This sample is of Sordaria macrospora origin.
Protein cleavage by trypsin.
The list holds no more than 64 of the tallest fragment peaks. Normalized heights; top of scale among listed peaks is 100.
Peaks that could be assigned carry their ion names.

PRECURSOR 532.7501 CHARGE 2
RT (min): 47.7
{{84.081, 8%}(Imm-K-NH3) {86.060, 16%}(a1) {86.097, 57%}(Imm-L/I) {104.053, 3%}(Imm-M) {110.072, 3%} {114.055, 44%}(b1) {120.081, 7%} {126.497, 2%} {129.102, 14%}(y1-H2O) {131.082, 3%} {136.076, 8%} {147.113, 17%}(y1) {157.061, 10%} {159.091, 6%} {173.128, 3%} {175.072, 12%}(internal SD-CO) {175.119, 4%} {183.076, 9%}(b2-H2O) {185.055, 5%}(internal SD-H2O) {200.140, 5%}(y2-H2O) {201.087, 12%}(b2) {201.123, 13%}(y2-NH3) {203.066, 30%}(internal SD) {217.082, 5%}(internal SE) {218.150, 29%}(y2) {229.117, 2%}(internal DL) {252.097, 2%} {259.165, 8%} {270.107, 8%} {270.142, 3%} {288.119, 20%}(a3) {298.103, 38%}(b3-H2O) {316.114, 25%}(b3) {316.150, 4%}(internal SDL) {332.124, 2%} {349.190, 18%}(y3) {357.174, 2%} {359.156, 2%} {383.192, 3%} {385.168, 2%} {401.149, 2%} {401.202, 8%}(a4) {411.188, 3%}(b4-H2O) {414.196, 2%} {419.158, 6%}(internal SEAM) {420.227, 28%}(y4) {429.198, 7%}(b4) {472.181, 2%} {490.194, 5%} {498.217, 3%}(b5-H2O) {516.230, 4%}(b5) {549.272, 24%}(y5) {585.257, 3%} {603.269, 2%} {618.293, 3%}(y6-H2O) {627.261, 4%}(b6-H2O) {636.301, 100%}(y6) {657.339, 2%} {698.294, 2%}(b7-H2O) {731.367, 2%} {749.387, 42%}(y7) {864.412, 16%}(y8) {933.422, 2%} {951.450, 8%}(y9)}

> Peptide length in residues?
Its length is 10 residues.

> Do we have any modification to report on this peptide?
Reportable modification: yes; acetylation on the N-terminus.

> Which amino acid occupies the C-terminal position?
Residue: lysine (K).

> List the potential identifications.
[Acetyl]-ASDLSEAMAK
Estimated confidence: secure, 99%

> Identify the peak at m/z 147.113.
You are looking at y1 at m/z 147.113, which corresponds to the last residue (K), charge 1+.

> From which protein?
SKI2 protein (SMACR_06856, A0A8S8ZM36), residues 2 to 11.

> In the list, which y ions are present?
y1, y2, y3, y4, y5, y6, y7, y8 and y9.

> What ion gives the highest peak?
m/z 636.301 is assigned as y6, that is, the last 6 residues (SEAMAK), charge 1+.